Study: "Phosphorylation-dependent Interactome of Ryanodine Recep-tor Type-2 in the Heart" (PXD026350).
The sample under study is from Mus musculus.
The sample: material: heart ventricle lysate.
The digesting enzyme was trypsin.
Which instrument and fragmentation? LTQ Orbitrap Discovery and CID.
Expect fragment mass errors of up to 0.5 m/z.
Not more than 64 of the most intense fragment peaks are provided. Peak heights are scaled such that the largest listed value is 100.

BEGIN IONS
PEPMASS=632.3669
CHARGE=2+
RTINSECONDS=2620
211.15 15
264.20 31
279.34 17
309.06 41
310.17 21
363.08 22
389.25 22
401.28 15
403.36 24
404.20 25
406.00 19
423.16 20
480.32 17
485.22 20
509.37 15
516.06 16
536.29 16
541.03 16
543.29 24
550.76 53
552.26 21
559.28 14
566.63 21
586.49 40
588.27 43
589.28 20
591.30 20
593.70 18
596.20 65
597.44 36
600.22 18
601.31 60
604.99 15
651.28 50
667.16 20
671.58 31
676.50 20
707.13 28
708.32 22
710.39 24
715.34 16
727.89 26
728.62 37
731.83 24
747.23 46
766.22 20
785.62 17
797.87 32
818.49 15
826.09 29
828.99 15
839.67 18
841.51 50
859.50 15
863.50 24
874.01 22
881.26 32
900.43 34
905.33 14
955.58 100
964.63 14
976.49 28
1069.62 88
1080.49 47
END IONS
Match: H(+57.02)NNLDLVIIR (55%); (+57.02)-HNNLDLVIIR (35%)
Positional isomers that this scan does not fully resolve.
Protein: Isocitrate dehydrogenase [NAD] subunit, mitochondrial (Idh3b, Q91VA7)
Observed mass: 1262.719 Da
Identified fragments, taking the likeliest candidate:
b2+ 309.06
y3+ 401.28
b3+ 423.16
b4+ 536.29
b5+ 651.28
y6+ 728.62
y7+ 841.51
b7+ 863.50
y8+ 955.58
b8+ 976.49
y9+ 1069.62